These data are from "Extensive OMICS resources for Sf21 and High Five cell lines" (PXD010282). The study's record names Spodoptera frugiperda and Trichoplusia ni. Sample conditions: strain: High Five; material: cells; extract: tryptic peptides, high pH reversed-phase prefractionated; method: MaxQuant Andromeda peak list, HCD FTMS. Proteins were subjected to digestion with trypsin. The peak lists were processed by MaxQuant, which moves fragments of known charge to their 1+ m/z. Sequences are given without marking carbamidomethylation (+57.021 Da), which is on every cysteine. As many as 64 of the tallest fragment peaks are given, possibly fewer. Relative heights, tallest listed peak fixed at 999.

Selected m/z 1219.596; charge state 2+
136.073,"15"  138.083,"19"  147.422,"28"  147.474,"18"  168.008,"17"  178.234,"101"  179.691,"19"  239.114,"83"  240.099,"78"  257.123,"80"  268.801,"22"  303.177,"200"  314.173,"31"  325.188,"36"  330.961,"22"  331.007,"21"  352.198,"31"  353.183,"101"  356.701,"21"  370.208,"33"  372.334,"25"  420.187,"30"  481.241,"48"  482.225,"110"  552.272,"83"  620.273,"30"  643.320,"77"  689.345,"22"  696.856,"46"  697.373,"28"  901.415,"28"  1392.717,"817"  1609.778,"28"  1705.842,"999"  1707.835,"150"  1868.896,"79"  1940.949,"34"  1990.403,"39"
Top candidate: QQIEAYPSEPPAILEEQPDQR, probable
PTMs: none
Formula: C106H164N28O38
Intensity explained: 80%
Bonds covered: 8 of 20
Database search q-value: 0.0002
Measured neutral mass: 2437.177 Da
Residues whose order the peaks leave open: E4-A5, P7-E9, P10-L14, Q17-D19, Q20-R21
Fragment assignments:
303.177	y2 +QR
643.320	y5 +QPD
901.415	y7 +EE
1392.717	y12
696.856	y12²⁺
1705.842	y15 +PSE
1868.896	y16 +Y
257.123	b2 +QQ
370.208	b3 +I
239.114	b2-H2O
240.099	b2-NH3
352.198	b3-H2O
353.183	b3-NH3
481.241	b4-H2O
482.225	b4-NH3
552.272	b5-H2O
136.073	immonium Y